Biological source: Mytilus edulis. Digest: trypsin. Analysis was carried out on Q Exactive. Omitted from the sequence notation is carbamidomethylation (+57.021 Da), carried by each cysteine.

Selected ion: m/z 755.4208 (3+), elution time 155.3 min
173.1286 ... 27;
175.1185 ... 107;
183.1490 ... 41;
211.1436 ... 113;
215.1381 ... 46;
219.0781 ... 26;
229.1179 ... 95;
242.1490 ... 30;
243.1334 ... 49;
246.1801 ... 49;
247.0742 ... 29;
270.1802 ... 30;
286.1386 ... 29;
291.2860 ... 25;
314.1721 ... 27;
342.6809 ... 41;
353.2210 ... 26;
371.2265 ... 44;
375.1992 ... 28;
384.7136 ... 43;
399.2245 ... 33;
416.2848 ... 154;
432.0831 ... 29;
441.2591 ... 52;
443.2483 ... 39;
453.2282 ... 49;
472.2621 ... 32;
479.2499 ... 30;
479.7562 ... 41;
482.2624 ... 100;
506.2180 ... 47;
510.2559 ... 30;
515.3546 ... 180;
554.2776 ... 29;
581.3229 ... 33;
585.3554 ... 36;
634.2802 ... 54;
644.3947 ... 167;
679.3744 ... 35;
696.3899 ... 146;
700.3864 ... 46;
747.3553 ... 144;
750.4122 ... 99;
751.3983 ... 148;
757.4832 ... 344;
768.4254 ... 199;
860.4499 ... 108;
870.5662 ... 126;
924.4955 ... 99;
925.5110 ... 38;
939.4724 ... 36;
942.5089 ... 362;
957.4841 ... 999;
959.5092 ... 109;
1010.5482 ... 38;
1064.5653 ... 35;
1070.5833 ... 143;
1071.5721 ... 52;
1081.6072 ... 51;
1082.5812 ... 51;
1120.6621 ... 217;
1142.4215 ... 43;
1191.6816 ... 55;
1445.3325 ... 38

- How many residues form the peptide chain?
  Residue count: 20.

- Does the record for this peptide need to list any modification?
  No reportable modification.

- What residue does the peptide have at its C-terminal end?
  It is arginine (R).

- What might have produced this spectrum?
  QLLDLNAIEALLPLLQSEDR (very strong)

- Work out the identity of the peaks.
  175.1185,y1
506.2180,y4
634.2802,y5
747.3553,y6
860.4499,y7
957.4841,y8
479.2499,y8^2
1070.5833,y9
242.1490,b2
768.4254,b7
1010.5482,b9
1081.6072,b10
939.4724,y8-18
453.2282,b4-17
679.3744,b6-18
750.4122,b7-18
751.3983,b7-17
1064.5653,b10-17
183.1490,internal LP-28
211.1436,internal LP
215.1381,internal IE-28
229.1179,internal LD
243.1334,internal IE
314.1721,internal AIE

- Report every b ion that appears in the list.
  b2, b7, b9 and b10.

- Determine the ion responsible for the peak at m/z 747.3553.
  That peak, m/z 747.3553, is y6: the last 6 residues (LQSEDR), charge 1+.